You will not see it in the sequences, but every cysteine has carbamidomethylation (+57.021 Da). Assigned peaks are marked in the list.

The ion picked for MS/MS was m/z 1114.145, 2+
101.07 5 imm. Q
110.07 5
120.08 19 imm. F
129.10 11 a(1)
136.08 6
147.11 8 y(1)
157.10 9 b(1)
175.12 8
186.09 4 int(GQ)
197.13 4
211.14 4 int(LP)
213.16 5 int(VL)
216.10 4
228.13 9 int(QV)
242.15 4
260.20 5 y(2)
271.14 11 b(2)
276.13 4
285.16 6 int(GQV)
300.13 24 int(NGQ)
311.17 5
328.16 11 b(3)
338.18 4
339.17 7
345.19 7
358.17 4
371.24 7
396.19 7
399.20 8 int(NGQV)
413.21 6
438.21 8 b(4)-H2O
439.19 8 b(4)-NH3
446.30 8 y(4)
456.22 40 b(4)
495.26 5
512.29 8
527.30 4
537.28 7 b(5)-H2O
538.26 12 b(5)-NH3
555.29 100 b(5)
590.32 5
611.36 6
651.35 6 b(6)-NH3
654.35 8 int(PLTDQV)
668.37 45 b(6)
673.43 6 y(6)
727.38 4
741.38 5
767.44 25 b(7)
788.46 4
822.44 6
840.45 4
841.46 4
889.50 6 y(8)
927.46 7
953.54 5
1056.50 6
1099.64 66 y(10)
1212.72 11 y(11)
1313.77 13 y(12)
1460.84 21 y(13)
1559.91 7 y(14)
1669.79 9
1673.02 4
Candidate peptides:
* (+43.01)-LNGQVLVFTLPLTDQVSVIK (prob. 99%)
Calculated mass: 2226.2624 Da
Explained intensity: 76%
Backbone bonds with an ion: 15 of 19
From protein: Splicing factor 3A subunit 1 (SF3A1, Q15459)
Position in protein: 722-741
Organism: Homo sapiens
Precursor neutral mass: 2226.275 Da

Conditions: Sample origin: Homo sapiens. Sample details: material: cell line; strain: SNU119. Proteolysis: trypsin. Method used for fragmentation: HCD.